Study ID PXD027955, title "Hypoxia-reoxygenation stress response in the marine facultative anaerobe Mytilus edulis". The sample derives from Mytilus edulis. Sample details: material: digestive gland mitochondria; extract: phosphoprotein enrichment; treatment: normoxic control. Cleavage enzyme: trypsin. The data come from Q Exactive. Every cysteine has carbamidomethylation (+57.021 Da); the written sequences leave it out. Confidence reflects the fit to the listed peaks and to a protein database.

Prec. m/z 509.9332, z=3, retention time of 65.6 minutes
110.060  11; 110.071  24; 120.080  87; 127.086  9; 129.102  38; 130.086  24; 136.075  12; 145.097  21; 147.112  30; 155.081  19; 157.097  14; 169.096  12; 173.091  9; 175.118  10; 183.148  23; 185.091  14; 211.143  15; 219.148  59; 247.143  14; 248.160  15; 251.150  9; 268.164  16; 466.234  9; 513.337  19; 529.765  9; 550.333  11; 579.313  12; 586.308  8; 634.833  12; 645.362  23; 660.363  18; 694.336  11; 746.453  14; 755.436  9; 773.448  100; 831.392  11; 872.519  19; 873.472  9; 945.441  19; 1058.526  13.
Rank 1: ATSPLLNHDLSMTK
Assignment confidence: 99%
Chemical formula: C65H110N18O22S; Theoretical neutral mass: 1526.7763 Da; Matched intensity: 35%; Cleavages seen: 11 of 13; Precursor neutral mass: 1526.778 Da; Residues whose order the peaks leave open: A1-T2, S11-M12
Identified fragments: y1-H2O 129.102; y1 147.112; y1-NH3 130.086; imm. H 110.071; a2 145.097; b2-H2O 155.081; y8 945.441; y2 248.160; y9 1058.526; y11^2+ 634.833; y5 579.313; y6 694.336; y7 831.392; b2 173.091; y9^2+ 529.765; y4 466.234; y10^2+ 586.308